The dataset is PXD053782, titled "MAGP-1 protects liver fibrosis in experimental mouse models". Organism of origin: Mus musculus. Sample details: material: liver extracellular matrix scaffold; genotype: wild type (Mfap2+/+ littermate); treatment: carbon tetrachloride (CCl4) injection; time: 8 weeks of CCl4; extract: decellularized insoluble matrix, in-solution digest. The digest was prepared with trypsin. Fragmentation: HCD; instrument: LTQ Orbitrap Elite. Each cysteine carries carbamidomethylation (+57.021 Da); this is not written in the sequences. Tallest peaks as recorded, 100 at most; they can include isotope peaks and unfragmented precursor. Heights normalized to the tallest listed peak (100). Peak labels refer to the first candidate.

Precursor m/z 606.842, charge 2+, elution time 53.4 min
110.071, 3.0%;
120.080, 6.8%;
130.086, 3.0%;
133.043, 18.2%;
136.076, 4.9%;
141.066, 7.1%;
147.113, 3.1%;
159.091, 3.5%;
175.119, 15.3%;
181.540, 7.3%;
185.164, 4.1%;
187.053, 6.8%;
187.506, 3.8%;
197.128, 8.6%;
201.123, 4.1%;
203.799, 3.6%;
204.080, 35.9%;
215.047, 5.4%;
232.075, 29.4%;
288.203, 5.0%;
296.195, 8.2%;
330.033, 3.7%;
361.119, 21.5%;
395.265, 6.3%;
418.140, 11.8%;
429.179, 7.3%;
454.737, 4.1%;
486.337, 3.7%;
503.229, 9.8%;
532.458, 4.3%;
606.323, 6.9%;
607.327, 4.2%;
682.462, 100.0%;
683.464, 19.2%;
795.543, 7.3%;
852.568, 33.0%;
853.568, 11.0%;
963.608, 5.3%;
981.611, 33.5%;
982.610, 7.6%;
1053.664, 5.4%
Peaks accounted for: 175.12 (y1 +R) | 288.20 (y2 +I) | 486.34 (y4 +VV) | 682.46 (y6 +PV) | 795.54 (y7 +L) | 852.57 (y8 +G) | 981.61 (y9 +E) | 232.08 (b2 +CA) | 361.12 (b3 +E) | 418.14 (b4 +G) | 963.61 (y9-H2O) | 133.04 (a1) | 204.08 (a2) | 197.13 (int PV) | 296.20 (int PVV) | 395.27 (int PVVV) | 683.46 (y6 isotope) | 853.57 (y8 isotope) | 982.61 (y9 isotope)
Proposed peptides: {"CAEGLPVVVIR": "very strong"}
Mods: only the fixed ones; Monoisotopic mass: 1211.6696 Da; Matched intensity: 77%; Backbone bonds with an ion: 7 of 10; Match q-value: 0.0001; From protein: Cytoplasmic tRNA 2-thiolation protein 2 (Ctu2, Q3U308); Residues: 31-41; Residues whose order the peaks leave open: C1-A2, P6-V7